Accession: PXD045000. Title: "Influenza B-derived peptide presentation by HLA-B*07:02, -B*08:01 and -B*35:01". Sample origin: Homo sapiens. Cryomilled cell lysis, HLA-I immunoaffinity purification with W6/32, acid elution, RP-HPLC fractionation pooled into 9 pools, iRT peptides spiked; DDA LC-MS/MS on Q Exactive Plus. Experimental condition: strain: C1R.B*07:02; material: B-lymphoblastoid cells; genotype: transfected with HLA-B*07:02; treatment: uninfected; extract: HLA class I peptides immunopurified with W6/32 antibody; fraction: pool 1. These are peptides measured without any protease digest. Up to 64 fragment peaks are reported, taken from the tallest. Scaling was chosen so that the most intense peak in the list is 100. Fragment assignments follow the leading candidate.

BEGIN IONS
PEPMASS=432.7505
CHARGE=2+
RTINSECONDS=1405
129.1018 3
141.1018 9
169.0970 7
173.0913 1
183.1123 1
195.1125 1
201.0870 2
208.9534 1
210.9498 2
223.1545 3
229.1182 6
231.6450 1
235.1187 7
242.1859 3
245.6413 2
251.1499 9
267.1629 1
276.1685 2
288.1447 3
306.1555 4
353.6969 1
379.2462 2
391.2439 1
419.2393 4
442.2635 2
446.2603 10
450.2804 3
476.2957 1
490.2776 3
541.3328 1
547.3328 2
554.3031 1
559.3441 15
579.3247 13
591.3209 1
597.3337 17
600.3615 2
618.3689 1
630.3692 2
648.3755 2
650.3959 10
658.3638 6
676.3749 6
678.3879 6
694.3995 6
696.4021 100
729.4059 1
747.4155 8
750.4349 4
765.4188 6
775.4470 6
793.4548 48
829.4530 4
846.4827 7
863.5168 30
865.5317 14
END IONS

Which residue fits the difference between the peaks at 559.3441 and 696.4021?
They sit 137.0580 apart, and that matches histidine (H) (residue mass 137.0589).

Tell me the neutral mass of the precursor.
863.486 Da; that is (m/z − 1.00728) times 2.

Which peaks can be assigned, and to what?
446.2603: y4+; 559.3441: y5+; 696.4021: y6+; 793.4548: y7+; 169.0970: b2+; 306.1555: b3+; 419.2393: b4+; 547.3328: b5+; 618.3689: b6+; 747.4155: b7+; 229.1182: y2-H2O+; 541.3328: y5-H2O+; 678.3879: y6-H2O+; 775.4470: y7-H2O+; 288.1447: b3-H2O+; 600.3615: b6-H2O+; 729.4059: b7-H2O+; 141.1018: a2+; 391.2439: a4+; 173.0913: internal AE-CO; 201.0870: internal AE; 223.1545: internal HL-CO; 235.1187: internal PH; 242.1859: internal LK; 251.1499: internal HL; 379.2462: internal HLK; 442.2635: internal LKAE; 450.2804: internal HLKA; 476.2957: internal PHLK; 676.3749: internal PHLKAE

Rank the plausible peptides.
APHLKAEV (99%)

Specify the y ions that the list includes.
y4, y5, y6 and y7.

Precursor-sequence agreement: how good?
A theoretical m/z of 432.7505 puts the error at -0.1 ppm.

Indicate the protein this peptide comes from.
Transient receptor potential cation channel subfamily V member 2 (TRPV2, Q9Y5S1), residues 420 to 427.

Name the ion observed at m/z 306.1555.
m/z 306.1555 = b3+; the first 3 residues (APH), charge 1+.